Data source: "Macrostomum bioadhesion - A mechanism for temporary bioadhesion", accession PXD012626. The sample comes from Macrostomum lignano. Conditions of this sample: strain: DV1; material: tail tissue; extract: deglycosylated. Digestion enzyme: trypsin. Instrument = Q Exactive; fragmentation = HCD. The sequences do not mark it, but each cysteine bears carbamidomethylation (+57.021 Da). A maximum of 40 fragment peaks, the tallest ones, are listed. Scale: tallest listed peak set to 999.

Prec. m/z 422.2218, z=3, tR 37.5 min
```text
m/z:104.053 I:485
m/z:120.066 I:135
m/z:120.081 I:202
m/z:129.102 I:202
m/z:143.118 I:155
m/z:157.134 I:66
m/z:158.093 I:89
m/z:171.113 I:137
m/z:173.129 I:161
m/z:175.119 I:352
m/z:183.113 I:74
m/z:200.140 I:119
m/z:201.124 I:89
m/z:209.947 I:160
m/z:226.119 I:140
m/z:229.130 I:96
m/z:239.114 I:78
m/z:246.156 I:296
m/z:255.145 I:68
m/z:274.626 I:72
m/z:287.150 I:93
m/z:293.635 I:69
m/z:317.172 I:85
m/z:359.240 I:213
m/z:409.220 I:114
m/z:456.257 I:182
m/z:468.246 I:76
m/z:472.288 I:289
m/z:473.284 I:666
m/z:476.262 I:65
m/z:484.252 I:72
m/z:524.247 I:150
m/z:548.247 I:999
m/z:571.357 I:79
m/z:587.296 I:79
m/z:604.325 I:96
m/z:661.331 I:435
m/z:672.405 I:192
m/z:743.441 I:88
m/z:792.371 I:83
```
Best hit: FREDLMNIAR (firm)
PTMs: none; Chemical formula: C54H89N17O16S; Explained intensity: 61%; Cleavages seen: 6 of 9; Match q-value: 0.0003; Precursor neutral mass: 1263.644 Da
Assignments: 175.119: y1; 246.156: y2; 359.240: y3; 473.284: y4; 604.325: y5; 548.247: b4; 274.626: b4^2; 661.331: b5; 792.371: b6; 158.093: y1-NH3; 229.130: y2-NH3; 456.257: y4-NH3; 587.296: y5-NH3; 287.150: b2-NH3; 104.053: imm M; 120.081: imm F